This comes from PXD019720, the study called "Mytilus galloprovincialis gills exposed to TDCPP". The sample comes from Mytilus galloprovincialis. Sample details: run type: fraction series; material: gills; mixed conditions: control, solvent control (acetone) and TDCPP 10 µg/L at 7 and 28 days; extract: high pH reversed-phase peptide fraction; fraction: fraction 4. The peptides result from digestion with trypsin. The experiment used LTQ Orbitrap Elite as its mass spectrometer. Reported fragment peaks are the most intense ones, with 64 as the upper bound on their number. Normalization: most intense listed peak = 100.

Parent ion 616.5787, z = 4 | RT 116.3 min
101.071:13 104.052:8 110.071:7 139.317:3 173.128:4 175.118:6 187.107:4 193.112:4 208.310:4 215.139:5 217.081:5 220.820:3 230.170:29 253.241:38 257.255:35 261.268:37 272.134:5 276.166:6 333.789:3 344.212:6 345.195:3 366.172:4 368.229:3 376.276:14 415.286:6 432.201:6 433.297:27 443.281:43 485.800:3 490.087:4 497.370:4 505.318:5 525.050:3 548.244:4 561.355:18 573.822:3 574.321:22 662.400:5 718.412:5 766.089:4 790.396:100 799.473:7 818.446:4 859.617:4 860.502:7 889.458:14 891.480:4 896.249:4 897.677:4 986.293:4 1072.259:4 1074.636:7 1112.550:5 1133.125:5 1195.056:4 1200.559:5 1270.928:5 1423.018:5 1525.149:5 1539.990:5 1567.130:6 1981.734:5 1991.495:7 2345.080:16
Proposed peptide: (+229.16)-NVMTDVQSLDRDPTTQGK(+229.16), 99%
Mods: a TMT 6/10/11-plex tag on the N-terminus and a TMT 6/10/11-plex tag on K18
Formula: C97[13C]8H177N27[15N]2O36S
Theoretical neutral mass: 2462.2841 Da
Explained intensity: 50%
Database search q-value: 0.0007
Protein match: Saposin (MGAL_10B011361, A0A8B6D0W8)
Residues: 277-294
Order not fixed by the main ion series: T4-D5, Q7-D12, P13-T14
Interpreted peaks: b5 790.396; b2 443.281; cleaved tag 230.170; y2 433.297; b3 574.321; y3 561.355; b6 889.458; y1 376.276; imm. Q 101.071; imm. M 104.052; y6 860.502; b1 344.212; a2 415.286; int. TD 217.081; int. DR 272.134; y4 662.400